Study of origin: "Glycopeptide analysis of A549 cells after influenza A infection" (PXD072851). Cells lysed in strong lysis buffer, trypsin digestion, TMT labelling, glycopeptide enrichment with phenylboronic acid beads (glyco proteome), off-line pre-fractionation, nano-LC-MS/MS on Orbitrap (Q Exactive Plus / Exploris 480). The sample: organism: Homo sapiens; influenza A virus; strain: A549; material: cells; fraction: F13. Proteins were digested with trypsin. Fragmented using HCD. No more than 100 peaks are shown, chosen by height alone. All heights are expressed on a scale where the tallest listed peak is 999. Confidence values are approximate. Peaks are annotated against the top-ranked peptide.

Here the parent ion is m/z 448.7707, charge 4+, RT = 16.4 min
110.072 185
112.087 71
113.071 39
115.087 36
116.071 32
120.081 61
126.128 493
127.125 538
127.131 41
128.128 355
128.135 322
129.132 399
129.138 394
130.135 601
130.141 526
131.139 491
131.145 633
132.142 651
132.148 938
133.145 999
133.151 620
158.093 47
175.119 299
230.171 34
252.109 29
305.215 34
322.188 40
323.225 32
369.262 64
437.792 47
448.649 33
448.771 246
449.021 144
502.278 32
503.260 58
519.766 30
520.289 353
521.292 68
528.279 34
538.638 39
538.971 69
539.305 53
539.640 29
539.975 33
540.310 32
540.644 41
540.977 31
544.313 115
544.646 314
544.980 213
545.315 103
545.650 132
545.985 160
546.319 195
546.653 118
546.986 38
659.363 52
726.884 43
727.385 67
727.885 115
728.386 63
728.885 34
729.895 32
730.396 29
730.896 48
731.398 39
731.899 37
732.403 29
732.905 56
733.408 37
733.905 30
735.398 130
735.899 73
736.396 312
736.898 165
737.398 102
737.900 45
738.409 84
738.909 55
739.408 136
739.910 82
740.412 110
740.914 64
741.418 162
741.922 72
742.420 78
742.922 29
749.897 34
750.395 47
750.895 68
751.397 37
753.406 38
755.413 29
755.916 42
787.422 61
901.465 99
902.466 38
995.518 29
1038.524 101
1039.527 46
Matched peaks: 175.119 (y1+), 322.188 (y2+), 520.289 (y4+), 528.279 (y8++), 369.262 (b1++), 437.792 (b2++), 158.093 (y1-NH3+), 502.278 (y4-H2O+), 503.260 (y4-NH3+), 659.363 (y5-NH3+), 787.422 (y6-NH3+), 901.465 (y7-NH3+), 1038.524 (y8-NH3+), 519.766 (y8-NH3++), 448.771 (precursor++++), 110.072 (imm. H), 112.087 (imm. R-NH3), 120.081 (imm. F), 305.215 (whole tag), 126.128 (tag reporter), 127.125 (tag reporter), 127.131 (tag reporter), 128.128 (tag reporter), 128.135 (tag reporter), 129.132 (tag reporter), 129.138 (tag reporter), 130.135 (tag reporter), 130.141 (tag reporter), 131.139 (tag reporter), 131.145 (tag reporter), 132.142 (tag reporter), 132.148 (tag reporter), 133.145 (tag reporter), 133.151 (tag reporter), 449.021 (precursor++++ isotope), 521.292 (y4+ isotope), 902.466 (y7-NH3+ isotope), 1039.527 (y8-NH3+ isotope)
Best candidate: [+304.2071]-K[+304.2071]HNQRPTFR, 0.99
Modified residues: a TMTpro tag on the N-terminus and a TMTpro tag on K1 | Chemical formula: C67[13C]14H132N22[15N]4O19 | Mass error: +1.3 ppm | Intensity explained: 69% | Source protein: Filamin-A (FLNA, P21333) | Protein's organism: Homo sapiens | Neutral mass: 1791.054 Da | Residues whose order the peaks leave open: N3-R5, P6-T7